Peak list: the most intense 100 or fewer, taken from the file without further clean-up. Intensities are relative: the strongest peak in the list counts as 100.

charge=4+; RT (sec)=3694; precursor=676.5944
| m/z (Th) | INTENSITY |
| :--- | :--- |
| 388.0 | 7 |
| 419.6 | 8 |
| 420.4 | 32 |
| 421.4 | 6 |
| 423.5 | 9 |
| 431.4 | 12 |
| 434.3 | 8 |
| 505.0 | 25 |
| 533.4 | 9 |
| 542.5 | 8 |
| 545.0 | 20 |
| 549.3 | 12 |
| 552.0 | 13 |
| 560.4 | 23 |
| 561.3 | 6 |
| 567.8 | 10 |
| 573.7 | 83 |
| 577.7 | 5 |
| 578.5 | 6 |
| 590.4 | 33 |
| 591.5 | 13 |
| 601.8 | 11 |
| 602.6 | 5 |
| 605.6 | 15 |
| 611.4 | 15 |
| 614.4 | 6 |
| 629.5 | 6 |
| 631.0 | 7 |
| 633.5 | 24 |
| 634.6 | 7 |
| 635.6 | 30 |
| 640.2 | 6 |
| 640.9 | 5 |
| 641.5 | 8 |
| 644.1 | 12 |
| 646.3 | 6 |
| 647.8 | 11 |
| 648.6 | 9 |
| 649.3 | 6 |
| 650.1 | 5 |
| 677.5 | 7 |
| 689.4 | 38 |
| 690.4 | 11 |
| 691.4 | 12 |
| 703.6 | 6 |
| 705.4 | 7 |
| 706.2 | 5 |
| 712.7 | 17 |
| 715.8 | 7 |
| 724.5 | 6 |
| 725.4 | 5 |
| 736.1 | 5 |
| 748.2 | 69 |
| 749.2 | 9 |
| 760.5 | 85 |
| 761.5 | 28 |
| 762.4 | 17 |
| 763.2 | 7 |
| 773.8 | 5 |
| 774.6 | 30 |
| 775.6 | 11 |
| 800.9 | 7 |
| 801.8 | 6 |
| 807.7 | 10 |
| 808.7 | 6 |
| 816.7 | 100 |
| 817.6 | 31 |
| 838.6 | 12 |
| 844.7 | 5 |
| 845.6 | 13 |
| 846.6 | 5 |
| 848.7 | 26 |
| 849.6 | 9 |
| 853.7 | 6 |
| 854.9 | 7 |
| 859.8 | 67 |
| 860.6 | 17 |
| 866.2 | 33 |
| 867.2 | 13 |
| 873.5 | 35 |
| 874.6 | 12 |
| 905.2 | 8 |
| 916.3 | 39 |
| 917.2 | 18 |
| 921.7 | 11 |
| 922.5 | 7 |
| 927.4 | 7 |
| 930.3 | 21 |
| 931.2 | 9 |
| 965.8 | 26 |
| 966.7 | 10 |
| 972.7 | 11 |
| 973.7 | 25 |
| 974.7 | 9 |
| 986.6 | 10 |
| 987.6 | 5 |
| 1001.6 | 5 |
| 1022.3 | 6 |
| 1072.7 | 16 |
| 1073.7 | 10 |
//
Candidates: no peptide assigned

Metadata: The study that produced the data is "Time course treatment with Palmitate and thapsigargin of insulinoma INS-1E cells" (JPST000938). The biological material was derived from Rattus rattus. Recorded for this sample: material: INS-1E insulinoma cells; strain: INS-1E. Proteolysis: trypsin. Instrument: LTQ Orbitrap Velos (fragmentation by CID). Fragment m/z values are accurate only to about 0.5.